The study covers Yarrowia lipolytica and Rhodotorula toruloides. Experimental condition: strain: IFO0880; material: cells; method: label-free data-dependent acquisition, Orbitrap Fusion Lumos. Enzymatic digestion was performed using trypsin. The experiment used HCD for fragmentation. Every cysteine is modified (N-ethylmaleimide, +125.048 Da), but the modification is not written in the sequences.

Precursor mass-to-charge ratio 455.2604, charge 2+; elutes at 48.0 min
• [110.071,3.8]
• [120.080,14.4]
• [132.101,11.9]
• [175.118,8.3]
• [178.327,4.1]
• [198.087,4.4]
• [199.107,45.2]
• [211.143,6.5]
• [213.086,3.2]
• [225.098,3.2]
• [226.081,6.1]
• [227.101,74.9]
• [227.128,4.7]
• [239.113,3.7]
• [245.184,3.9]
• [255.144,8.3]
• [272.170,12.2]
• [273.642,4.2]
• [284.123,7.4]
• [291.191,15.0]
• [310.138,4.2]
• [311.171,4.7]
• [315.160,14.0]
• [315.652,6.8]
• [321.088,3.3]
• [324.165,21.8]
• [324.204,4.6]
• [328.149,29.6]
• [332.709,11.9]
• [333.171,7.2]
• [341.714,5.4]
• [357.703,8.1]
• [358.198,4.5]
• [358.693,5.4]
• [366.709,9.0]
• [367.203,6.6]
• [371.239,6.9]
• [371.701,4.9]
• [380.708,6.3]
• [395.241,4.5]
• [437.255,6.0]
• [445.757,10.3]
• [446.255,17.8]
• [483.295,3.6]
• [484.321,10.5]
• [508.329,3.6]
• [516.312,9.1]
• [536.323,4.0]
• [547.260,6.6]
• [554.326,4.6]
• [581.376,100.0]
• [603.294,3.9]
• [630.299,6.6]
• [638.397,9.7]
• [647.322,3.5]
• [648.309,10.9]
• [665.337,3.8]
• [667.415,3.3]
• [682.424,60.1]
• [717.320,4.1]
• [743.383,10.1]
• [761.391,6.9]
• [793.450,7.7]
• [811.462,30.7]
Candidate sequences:
1) QNLAHTIL (0.98)
Elemental formula: C40H68N12O12 | Monoisotopic mass: 908.5080 Da | Precursor mass error: -1.9 ppm | Matched intensity: 18% | Stretches of unproven order: Q1-N2, H5-T6
Fragment ions: Imm-H = 110.07 | y1 = 132.10 | b2-H2O = 225.10 | b2-NH3 = 226.08 | y2 = 245.18 | b5-H2O++ = 273.64 | b6-H2O++ = 324.17 | b6++ = 333.17 | b7-H2O++ = 380.71 | parent-H2O++ = 446.26 | y4 = 483.30 | y5-H2O = 536.32 | b5-NH3 = 547.26 | y5 = 554.33 | b6-H2O = 647.32 | b6-NH3 = 648.31 | b6 = 665.34 | y6 = 667.42 | b7-NH3 = 761.39